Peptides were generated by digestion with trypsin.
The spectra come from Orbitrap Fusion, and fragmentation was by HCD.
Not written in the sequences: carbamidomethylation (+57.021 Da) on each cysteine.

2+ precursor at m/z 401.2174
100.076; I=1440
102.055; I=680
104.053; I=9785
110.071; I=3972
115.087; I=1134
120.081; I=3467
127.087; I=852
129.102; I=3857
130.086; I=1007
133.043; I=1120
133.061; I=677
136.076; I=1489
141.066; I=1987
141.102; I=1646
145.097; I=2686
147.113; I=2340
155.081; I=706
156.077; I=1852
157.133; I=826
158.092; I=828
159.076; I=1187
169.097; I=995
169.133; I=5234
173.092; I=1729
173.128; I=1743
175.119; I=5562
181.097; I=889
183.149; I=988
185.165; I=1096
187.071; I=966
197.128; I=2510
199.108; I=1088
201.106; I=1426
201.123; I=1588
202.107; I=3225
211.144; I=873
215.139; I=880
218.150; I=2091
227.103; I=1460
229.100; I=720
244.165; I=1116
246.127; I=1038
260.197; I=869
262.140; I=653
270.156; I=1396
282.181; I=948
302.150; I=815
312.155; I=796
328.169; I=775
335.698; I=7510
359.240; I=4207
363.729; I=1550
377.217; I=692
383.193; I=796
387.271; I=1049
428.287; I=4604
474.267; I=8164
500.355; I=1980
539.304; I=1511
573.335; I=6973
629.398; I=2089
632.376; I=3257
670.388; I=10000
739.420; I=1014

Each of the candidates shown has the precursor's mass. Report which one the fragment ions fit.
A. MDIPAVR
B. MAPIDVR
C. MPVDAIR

MPVDAIR (C). b and y ions that find a matching peak: 3 for A, 3 for B and 8 for C.

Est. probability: 99%
Fragment annotation: 104.053 -> immonium M, 158.092 -> y1-NH3, 175.119 -> y1, 201.106 -> a2, 229.100 -> b2, 312.155 -> internal-PVD, 328.169 -> b3, 335.698 -> y6 2+, 359.240 -> y3, 383.193 -> internal-PVDA, 474.267 -> y4, 573.335 -> y5, 670.388 -> y6